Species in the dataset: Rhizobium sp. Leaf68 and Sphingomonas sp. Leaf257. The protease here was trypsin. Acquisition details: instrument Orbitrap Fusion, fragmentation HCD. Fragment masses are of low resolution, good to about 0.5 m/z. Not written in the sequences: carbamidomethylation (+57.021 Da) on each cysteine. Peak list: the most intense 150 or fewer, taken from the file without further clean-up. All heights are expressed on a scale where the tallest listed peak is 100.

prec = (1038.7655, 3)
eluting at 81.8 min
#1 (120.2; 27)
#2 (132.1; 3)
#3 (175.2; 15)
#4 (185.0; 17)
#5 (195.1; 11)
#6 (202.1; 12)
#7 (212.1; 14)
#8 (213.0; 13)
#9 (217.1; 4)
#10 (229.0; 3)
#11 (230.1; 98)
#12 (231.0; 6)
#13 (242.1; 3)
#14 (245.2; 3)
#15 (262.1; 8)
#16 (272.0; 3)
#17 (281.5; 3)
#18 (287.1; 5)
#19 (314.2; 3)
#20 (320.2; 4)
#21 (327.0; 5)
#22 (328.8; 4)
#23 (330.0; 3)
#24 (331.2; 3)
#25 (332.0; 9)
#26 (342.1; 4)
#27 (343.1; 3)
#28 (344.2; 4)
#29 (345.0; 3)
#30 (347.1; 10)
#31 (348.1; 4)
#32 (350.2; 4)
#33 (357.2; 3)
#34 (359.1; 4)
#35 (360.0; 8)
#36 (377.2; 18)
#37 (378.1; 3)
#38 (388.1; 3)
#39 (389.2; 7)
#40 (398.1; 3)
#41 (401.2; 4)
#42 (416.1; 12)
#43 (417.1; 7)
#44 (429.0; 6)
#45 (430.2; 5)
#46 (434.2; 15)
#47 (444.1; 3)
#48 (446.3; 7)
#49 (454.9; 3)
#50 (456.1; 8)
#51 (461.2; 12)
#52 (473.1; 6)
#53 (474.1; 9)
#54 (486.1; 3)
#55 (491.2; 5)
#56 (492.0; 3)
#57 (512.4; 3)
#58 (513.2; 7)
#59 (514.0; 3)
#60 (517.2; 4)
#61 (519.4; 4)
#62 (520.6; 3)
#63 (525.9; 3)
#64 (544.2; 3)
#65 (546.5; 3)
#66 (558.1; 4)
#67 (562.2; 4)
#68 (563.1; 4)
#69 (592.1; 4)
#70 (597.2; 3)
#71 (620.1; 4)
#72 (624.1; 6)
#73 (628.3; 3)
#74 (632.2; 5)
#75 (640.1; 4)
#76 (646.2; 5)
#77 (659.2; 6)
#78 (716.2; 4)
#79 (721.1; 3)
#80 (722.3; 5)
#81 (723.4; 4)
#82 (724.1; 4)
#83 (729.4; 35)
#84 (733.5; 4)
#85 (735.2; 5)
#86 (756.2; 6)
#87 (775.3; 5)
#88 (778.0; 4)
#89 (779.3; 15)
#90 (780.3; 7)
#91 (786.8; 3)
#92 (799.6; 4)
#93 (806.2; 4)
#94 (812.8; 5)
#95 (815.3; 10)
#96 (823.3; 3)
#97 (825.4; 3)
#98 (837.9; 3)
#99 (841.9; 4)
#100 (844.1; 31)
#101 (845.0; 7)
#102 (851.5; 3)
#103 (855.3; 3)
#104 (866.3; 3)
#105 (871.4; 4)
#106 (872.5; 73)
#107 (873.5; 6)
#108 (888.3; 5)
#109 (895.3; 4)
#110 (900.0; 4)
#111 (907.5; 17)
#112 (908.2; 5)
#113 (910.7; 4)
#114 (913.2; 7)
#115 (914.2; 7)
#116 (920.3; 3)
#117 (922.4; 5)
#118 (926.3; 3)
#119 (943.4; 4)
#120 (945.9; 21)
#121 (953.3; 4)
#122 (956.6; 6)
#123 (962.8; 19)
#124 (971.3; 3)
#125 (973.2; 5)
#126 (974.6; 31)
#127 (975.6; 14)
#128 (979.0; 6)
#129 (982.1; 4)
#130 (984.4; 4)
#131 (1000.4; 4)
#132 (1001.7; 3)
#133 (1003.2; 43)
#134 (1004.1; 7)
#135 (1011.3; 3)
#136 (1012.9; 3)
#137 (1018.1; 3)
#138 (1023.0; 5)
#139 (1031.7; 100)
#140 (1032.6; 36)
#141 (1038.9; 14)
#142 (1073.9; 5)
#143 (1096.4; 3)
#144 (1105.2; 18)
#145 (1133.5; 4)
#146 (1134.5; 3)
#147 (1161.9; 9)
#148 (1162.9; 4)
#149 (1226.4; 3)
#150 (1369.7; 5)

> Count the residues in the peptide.
It contains 35 residues.

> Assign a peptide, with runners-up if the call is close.
DNFGGGDEGGFGGGFGGGDRFGGGGFGGGFGGGDR (0.99)

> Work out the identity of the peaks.
m/z 120.2: immonium F
m/z 175.2: y1
m/z 202.1: a2
m/z 212.1: b2-H2O
m/z 230.1: b2
m/z 347.1: y3
m/z 359.1: b3-H2O
m/z 360.0: b3-NH3
m/z 377.2: b3
m/z 378.1: b3 isotope
m/z 416.1: b4-H2O
m/z 434.2: b4
m/z 461.2: y5
m/z 474.1: b5-NH3
m/z 491.2: b5
m/z 722.3: y8
m/z 729.4: y16++
m/z 779.3: y9
m/z 780.3: y9 isotope
m/z 815.3: y18++
m/z 844.1: y19++
m/z 872.5: y20++
m/z 907.5: b20++
m/z 945.9: y21++
m/z 974.6: y22++
m/z 1003.2: y23++
m/z 1031.7: y24++
m/z 1105.2: y25++
m/z 1161.9: y27++

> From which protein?
Cold-shock protein (NS319_02500, A0A147J331, Sphingomonas sanguinis), residues 20 to 54 (shared; other genes: 1).

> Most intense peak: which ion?
m/z 1031.7 is y24++: the last 24 residues (GGGFGGGDRFGGGGFGGGFGGGDR), charge 2+.

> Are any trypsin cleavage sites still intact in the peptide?
Missed sites: 1, after R20.